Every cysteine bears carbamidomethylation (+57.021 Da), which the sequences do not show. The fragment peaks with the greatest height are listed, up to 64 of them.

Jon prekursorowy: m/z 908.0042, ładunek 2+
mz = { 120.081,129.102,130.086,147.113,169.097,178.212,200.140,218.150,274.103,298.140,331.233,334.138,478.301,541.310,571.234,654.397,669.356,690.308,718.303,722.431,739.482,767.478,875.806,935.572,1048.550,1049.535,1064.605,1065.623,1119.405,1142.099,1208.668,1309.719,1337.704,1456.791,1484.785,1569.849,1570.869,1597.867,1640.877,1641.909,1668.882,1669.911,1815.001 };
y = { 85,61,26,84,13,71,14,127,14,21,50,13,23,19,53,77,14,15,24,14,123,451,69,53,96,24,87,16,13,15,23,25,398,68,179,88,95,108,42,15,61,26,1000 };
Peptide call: VREGVLLPAESGEFIAK
Probability correct: 99%
Other contenders: none found
Modifications: none | Elemental formula: C82H135N21O25 | Theoretical neutral mass: 1813.9938 Da | Share of listed intensity explained: 86% | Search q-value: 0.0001 | Protein's organism: Trichoplusia ni
Matched peaks: 147.113 [y1] | 218.150 [y2] | 331.233 [y3] | 478.301 [y4] | 1048.550 [y10] | 541.310 [b5] | 654.397 [b6] | 767.478 [b7] | 935.572 [b9] | 1064.605 [b10] | 1208.668 [b12] | 1337.704 [b13] | 669.356 [b13++] | 1484.785 [b14] | 1597.867 [b15] | 1668.882 [b16] | 129.102 [y1-H2O] | 130.086 [y1-NH3] | 200.140 [y2-H2O] | 739.482 [a7] | 1309.719 [a13] | 1456.791 [a14] | 1815.001 [precursor] | 169.097 [PA internal] | 274.103 [ESG internal] | 298.140 [PAE internal] | 334.138 [GEF internal] | 571.234 [PAESGE internal] | 120.081 [F immonium]

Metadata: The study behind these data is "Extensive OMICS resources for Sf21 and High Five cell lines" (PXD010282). Species listed for the study: Spodoptera frugiperda and Trichoplusia ni. Cleavage enzyme: trypsin. Processing: isotope clusters collapsed and converted to charge 1; other peaks left as measured.